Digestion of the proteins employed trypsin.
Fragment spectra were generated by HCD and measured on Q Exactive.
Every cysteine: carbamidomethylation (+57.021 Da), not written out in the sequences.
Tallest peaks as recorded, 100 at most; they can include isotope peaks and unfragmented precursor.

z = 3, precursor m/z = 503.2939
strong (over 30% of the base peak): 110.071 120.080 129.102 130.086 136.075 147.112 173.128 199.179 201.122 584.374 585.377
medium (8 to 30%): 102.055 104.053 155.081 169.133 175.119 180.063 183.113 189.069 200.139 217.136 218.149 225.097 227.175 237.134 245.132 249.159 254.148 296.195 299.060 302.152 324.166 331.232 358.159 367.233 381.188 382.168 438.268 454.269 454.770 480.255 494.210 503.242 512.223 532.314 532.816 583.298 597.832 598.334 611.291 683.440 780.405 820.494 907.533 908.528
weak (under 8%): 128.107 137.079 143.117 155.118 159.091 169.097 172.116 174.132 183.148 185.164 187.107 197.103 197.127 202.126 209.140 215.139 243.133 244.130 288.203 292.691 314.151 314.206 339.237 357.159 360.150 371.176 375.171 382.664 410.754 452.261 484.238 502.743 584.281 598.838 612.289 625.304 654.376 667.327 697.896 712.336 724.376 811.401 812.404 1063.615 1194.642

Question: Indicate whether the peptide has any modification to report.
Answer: No, none.

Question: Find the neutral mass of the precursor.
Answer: 1506.860 Da, obtained as 3 × (m/z − 1.00728).

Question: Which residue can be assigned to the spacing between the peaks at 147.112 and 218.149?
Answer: For a gap of 71.037, the match is alanine (A), with residue mass 71.037.

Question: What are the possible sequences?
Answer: {"ISIMGVSHVPGVLAK": 0.99}

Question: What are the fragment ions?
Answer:
| m/z | ion |
|---|---|
| 173.128 | a2 |
| 584.374 | y6 |
| 129.102 | y1-H2O |
| 201.122 | b2 |
| 147.112 | y1 |
| 110.071 | immonium H |
| 130.086 | y1-NH3 |
| 585.377 | y6 13C |
| 218.149 | y2 |
| 217.136 | internal IM-CO |
| 597.832 | y12²⁺ |
| 104.053 | immonium M |
| 169.133 | internal VP-CO |
| 254.148 | internal VPG |
| 324.166 | internal VSH |
| 296.195 | b3-H2O |
| 683.440 | y7 |
| 225.097 | internal SH |
| 331.232 | y3 |
| 454.269 | y9²⁺ |
| 907.533 | y9 |
| 367.233 | internal PGVL |
| 598.334 | y12²⁺ 13C |
| 532.314 | y11²⁺ |
| 189.069 | internal MG |
| 532.816 | y11²⁺ 13C |
| 155.081 | internal PG |
| 438.268 | internal PGVLA |
| 245.132 | internal IM |
| 302.152 | internal IMG |
| 183.113 | b2-H2O |
| 381.188 | internal GVSH |
| 454.770 | y9²⁺ 13C |
| 200.139 | y2-H2O |
| 820.494 | y8 |
| 237.134 | internal HV |
| 654.376 | y13²⁺ |
| 174.132 | a2 13C |
| 697.896 | y14²⁺ |
| 209.140 | internal HV-CO |
| 169.097 | internal VS-H2O |
| 314.206 | b3 |
| 197.127 | internal VP |
| 1063.615 | y11 |
| 187.107 | internal VS |
| 375.171 | internal MGVS |
| 202.126 | b2 13C |
| 197.103 | internal SH-CO |
| 598.838 | y12²⁺ 13C2 |
| 410.754 | y8²⁺ |
| 292.691 | y6²⁺ |
| 244.130 | internal GVS |